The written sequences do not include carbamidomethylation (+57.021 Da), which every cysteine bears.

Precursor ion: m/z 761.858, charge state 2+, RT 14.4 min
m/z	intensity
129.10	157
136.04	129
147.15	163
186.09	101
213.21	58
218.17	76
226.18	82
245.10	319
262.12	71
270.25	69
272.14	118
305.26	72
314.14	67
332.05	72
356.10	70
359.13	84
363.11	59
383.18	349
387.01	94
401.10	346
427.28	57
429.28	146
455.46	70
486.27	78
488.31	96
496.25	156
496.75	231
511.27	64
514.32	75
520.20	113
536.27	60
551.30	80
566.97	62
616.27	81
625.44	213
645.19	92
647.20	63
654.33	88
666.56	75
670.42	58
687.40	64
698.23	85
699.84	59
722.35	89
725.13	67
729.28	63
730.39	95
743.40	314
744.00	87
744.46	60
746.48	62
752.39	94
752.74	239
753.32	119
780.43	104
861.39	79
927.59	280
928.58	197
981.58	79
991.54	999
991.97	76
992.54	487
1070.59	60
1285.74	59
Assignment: DESSIPNM[+15.9949]ISQSAK
Confidence in the match: 99%
Modifications: oxidation on M8
Molecular formula: C61H103N17O26S
Calculated mass: 1521.6981 Da
Matched intensity: 41%
Bonds covered: 8 of 13
Protein match: Nucleic acid binding OB-fold tRNA/helicase-type (Nmar_0089, A9A128)
Residues: 237-250
Peak annotations:
mz,ion
129.10,y1-H2O
147.15,y1
218.17,y2
245.10,b2
305.26,y3
314.14,b3-H2O
332.05,b3
401.10,b4-H2O
496.75,y9++
514.32,b5-H2O
520.20,y5
616.27,y6-NH3
743.40,b7
752.74,parent-H2O++
780.43,y7
991.54,y9

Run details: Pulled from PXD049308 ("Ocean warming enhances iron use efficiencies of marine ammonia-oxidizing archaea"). Material from Nitrosopumilus maritimus SCM1 was analysed. The sample: strain: SCM1; material: whole cells; medium: trace metal clean medium with 1 mM ammonia. Protease for the digest: trypsin. Mass spectrometer used: Orbitrap Fusion. Fragment tolerance: 0.5 m/z.